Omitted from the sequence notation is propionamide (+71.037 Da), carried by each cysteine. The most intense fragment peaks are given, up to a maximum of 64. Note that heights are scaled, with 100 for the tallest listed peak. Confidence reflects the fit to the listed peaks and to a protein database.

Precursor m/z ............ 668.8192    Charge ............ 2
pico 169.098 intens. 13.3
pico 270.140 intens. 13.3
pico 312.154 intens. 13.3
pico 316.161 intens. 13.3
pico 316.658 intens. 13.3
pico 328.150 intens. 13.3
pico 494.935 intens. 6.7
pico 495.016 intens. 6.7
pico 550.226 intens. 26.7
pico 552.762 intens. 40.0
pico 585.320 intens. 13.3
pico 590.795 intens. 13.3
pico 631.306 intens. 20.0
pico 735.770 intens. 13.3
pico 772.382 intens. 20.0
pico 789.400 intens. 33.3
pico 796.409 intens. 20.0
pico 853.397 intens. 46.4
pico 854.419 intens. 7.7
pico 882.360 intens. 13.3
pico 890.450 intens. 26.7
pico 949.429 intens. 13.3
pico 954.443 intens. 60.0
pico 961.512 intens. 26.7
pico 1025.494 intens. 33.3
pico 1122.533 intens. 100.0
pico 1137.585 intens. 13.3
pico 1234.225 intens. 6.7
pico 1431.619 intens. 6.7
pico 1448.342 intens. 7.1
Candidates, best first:
#1 VDPATGFVM[Oxidation]GGNR: 90%
PTMs: oxidation on M9
Chemical formula: C56H89N17O19S
Error: -0.2 ppm
Explained intensity: 51%
Bond coverage: 4 of 12
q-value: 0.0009
Neutral mass: 1335.624 Da
Explained peaks:
169.098	int. PA
312.154	b3+
552.762	y11-H2O++
789.400	y8-CH4SO+
853.397	y8+
890.450	y9-CH4SO+
954.443	y9+
1122.533	y11+

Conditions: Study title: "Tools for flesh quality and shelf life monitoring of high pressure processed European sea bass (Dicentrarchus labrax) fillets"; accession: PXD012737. The sample was prepared from Dicentrarchus labrax. Sample details: run type: pooled QC. Enzyme: trypsin. Note that the instrument was TripleTOF 5600.